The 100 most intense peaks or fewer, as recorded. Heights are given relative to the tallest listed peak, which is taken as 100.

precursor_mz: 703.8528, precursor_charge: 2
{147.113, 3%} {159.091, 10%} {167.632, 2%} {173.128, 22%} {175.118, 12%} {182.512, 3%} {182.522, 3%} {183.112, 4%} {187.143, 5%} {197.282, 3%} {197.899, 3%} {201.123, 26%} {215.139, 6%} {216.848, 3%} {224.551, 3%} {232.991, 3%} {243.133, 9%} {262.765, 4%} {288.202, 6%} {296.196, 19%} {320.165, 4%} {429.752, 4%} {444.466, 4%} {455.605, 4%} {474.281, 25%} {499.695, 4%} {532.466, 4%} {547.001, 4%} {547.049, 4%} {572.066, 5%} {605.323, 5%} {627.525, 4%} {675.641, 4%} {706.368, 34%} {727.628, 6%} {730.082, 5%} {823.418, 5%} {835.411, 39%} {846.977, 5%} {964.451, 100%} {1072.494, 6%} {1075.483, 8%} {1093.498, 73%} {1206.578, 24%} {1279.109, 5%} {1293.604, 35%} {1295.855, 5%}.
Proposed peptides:
- LSLEEETMWLR [99%]
Mods: none; Formula: C62H99N15O20S; Error: -0.1 ppm; Explained intensity: 80%; Bond coverage: 10 of 10; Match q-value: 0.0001; From protein: N-alpha-acetyltransferase 25, NatB auxiliary subunit (Naa25, Q8BWZ3); Residues: 678-688; Species: Mus musculus; Order not shown by the fragments: none
Annotated peaks: 159.091 Imm-W, 173.128 a2, 175.118 y1, 183.112 b2-H2O, 201.123 b2, 215.139 int. LE-CO, 243.133 int. LE, 288.202 y2, 296.196 b3-H2O, 474.281 y3, 605.323 y4, 706.368 y5, 835.411 y6, 964.451 y7, 1075.483 y8-H2O, 1093.498 y8, 1206.578 y9, 1293.604 y10

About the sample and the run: Origin (species): Mus musculus. Experimental condition: material: RNA pull-down eluate from differentiated neuronal cell lysate; extract: desthiobiotinylated RNA affinity purification. The protease here was trypsin. Acquisition instrument: Q Exactive HF. The software merged each recognised isotope cluster into one peak at charge 1.